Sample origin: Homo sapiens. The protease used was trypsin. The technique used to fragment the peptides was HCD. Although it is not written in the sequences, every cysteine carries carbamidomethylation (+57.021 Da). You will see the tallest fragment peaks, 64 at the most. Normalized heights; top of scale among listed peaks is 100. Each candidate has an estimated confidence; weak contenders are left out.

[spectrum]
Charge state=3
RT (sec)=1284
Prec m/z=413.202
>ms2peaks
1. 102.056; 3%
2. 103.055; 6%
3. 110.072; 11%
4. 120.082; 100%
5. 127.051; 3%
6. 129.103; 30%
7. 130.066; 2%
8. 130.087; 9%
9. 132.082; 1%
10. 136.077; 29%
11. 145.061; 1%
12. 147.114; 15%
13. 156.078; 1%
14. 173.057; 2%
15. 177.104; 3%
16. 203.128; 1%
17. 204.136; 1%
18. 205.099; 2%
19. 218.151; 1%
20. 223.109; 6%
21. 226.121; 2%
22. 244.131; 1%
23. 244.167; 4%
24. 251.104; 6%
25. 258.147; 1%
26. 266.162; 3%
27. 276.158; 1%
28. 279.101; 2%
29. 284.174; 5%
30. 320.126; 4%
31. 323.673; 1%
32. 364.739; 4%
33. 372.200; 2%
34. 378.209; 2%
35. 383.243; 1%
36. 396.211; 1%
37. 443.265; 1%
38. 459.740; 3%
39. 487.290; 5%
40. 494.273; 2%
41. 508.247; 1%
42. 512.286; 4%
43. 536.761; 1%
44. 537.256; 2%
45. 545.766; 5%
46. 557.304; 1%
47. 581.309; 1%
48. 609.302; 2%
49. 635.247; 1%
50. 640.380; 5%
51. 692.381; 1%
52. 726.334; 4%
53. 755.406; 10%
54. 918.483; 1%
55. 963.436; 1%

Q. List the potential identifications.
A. FGDYN[Deamidated]KEVHK
Confidence in the match: 0.99

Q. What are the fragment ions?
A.
ion	m/z
imm(F)	120.082
y1-18	129.103
imm(Y)	136.077
y1	147.114
imm(H)	110.072
y6	755.406
y1-17	130.087
internal-DY-28	251.104
y2	284.174
y9^2+	545.766
y5	640.380
y4	512.286
b3	320.126
y7^2+	459.740
y2-18	266.162
imm(E)	102.056
a2	177.104
y6^2+	378.209
internal-GD	173.057
y9-17^2+	537.256
y4-18	494.273
b2	205.099
internal-DY	279.101
y3	383.243
internal-GD-28	145.061
y9-18^2+	536.761
y7	918.483
internal-N[Deamidated]K	244.131
y8-18^2+	508.247
internal-KE	258.147

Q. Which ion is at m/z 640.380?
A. What appears at m/z 640.380 is y5, namely the last 5 residues (KEVHK), charge 1+.

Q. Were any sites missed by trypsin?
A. Yes; the enzyme missed 1, after K6.